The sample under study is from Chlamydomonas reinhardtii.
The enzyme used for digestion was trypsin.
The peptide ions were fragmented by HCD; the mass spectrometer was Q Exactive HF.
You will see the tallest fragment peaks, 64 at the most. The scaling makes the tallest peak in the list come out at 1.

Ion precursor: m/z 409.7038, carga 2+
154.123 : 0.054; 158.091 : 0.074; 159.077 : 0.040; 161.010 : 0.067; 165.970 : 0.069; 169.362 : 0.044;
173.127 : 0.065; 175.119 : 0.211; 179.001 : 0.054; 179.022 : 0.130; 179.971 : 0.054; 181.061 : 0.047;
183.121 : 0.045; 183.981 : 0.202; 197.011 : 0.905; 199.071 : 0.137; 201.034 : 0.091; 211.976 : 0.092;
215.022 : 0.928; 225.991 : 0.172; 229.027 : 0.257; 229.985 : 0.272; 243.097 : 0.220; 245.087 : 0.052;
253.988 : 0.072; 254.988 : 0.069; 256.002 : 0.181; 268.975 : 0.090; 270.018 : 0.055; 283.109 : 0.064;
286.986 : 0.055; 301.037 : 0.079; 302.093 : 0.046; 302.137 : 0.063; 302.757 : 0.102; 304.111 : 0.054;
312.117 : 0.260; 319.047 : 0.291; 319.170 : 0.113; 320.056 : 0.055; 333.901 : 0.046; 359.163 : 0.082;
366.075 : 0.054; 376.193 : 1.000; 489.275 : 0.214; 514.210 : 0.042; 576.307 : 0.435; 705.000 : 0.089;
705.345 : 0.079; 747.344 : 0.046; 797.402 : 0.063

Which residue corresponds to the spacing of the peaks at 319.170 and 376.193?
With a residue mass of 57.021, glycine (G) matches the gap of 57.023.

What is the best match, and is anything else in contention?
{"[+42.0106]-AESLGGSR": "near certain"}

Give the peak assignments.
- y4, 376.19
- y6, 576.31
- b3-H2O, 312.12
- b2, 243.10
- y5, 489.28
- y1, 175.12
- y3, 319.17
- y4-NH3, 359.16
- y7, 705.35
- y1-NH3, 158.09
- a3, 302.14